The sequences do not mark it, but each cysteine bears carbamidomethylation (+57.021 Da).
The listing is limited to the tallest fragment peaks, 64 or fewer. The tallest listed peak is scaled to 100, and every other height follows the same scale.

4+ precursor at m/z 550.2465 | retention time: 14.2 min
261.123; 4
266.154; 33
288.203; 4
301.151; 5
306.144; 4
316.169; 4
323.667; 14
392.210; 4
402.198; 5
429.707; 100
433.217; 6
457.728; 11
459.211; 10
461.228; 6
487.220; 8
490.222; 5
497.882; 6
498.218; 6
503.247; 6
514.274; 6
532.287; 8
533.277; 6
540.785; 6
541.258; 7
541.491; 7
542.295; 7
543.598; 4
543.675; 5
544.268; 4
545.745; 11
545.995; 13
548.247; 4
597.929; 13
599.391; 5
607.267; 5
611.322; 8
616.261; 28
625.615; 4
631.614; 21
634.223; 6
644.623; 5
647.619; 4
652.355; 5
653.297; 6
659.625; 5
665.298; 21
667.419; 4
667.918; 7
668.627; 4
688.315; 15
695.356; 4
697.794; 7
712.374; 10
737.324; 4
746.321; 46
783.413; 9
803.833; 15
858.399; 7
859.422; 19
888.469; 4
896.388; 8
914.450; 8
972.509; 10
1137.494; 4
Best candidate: GFTTGKDPYEEDPDDARER
How sure: firm
Alternative assignments: none found
Modified residues: none
Molecular formula: C92H136N26O37
Theoretical neutral mass: 2196.9560 Da
Error: +0.4 ppm
Intensity explained: 59%
Protein match: Conserved domain protein (MXAN_0045, Q1DG95)
Location: 108-126
Species: Myxococcus xanthus
What each peak is: 266.154 y4²⁺, 323.667 y5²⁺, 858.399 y7, 429.707 y7²⁺, 487.220 y8²⁺, 616.261 y10²⁺, 697.794 y11²⁺, 746.321 y12²⁺, 497.882 y12³⁺, 803.833 y13²⁺, 896.388 y15²⁺, 597.929 y15³⁺, 631.614 y16³⁺, 665.298 y17³⁺, 306.144 b3, 514.274 y4-NH3, 737.324 y12-H2O²⁺, 545.745 parent-H2O⁴⁺, 545.995 parent-NH3⁴⁺, 261.123 internal PY, 301.151 internal GKD, 402.198 internal TGKD, 498.218 y12³⁺ iso1

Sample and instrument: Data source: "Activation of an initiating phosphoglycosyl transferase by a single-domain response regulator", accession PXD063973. The material is from Myxococcus xanthus DK 1622. Conditions of this sample: strain: DK1622 background; material: cells. Protein digestion was performed with trypsin. Instrument and fragmentation method: Orbitrap Exploris 480, HCD.